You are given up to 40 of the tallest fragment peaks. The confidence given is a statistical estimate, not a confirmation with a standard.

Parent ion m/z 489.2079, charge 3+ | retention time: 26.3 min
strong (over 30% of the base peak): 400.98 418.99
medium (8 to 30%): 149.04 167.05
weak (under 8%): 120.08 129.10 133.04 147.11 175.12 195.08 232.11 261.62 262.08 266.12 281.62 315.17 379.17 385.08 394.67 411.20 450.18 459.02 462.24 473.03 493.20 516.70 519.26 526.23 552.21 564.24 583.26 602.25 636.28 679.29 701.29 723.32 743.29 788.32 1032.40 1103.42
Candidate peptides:
1) GHAAGQGGSC[Carbamidomethyl]GFGM[Oxidation]R - very likely, 90%
Modified residues: carbamidomethylation on C10 and oxidation on M14 | Share of listed intensity explained: 19% | Bonds covered: 9 of 14 | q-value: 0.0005 | Stretches of unproven order: G1-H2, A4-Q6, G13-M14
Identified fragments: 120.08 [F immonium] | 133.04 [C(cam) immonium] | 175.12 [y1] | 195.08 [b2] | 261.62 [b6++] | 266.12 [b3] | 281.62 [b7-NH3++] | 315.17 [y3-CH4SO] | 379.17 [y3] | 462.24 [y4-CH4SO] | 519.26 [y5-CH4SO] | 526.23 [y4] | 583.26 [y5] | 636.28 [b8] | 679.29 [y6-CH4SO] | 723.32 [b9] | 743.29 [y6]

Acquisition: The sample: organism: Nicotiana benthamiana. Proteins were cut into peptides with trypsin. Instrument: Orbitrap Exploris 480, HCD.